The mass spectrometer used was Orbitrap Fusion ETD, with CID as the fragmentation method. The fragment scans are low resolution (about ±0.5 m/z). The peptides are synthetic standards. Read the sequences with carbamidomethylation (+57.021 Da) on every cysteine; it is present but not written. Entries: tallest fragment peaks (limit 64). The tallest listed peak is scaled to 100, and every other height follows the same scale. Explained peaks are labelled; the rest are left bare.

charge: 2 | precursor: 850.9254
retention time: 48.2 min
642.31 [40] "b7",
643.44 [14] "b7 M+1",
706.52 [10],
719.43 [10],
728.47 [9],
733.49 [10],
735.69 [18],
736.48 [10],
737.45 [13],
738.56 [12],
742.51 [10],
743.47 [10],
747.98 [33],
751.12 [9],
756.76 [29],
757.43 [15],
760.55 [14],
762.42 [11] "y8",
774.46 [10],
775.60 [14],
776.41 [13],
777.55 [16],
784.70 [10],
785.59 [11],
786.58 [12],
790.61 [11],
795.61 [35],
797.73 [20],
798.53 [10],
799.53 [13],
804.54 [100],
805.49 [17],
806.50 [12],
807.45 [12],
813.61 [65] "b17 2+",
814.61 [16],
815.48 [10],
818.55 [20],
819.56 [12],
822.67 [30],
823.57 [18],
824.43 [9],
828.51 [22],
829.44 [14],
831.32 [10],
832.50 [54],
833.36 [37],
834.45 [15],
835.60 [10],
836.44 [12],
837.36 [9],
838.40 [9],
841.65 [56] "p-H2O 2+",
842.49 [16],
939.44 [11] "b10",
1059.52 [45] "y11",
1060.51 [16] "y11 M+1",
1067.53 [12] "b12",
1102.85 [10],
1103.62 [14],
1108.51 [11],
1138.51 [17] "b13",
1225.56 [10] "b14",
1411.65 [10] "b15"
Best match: HASAAGFPLSGAASWTLG [0.90]
Modified residues: none | Molecular formula: C77H113N21O23 | Bond coverage: 7 of 17 | Neutral mass: 1699.836 Da | Specificity: one end was not made by the enzyme | Residues the ladder does not order: H1-F7, P8-S10, G11-A12, T16-L17